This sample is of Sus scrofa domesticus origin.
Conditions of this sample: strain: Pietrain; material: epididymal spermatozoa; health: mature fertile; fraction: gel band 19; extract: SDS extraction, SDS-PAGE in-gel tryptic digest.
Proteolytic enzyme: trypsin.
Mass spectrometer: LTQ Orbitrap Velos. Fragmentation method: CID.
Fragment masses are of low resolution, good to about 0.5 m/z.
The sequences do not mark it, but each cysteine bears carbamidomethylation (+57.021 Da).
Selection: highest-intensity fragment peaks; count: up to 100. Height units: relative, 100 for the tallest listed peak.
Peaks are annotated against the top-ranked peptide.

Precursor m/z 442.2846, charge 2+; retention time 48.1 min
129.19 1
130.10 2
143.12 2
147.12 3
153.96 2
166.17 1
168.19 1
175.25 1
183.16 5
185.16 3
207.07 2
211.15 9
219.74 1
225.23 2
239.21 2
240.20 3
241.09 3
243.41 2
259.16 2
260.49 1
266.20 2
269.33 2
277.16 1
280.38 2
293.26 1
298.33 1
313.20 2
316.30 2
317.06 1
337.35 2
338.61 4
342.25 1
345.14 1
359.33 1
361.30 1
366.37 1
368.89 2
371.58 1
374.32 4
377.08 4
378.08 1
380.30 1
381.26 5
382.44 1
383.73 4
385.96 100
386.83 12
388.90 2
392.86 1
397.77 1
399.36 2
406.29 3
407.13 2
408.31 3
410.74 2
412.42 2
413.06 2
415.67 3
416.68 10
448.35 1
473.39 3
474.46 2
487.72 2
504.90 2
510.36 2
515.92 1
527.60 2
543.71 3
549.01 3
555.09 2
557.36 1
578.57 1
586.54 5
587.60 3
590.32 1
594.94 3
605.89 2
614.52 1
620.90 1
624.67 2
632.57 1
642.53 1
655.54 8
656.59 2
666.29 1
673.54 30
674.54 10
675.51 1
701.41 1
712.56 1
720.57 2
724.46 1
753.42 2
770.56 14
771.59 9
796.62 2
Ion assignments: 147.12 y_1+ +K; 374.32 y_3+ +NI; 473.39 y_4+ +V; 586.54 y_5+ +L; 673.54 y_6+ +S; 770.56 y_7+ +P; 385.96 y_7++; 211.15 b_2+ +IP; 130.10 y_1-NH3+; 655.54 y_6-H2O+; 280.38 b_3-H2O+; 720.57 b_7-NH3+; 183.16 a_2+; 656.59 y_6-H2O+ 13C; 674.54 y_6+ 13C; 771.59 y_7+ 13C
Ranking:
  IPSLVNIK | near certain, 99%
Chemical formula: C41H74N10O11
Precursor mass error: +0.9 ppm
Matched intensity: 56%
Species: Sus scrofa
Observed mass: 882.555 Da
Order not fixed by the main ion series: N6-I7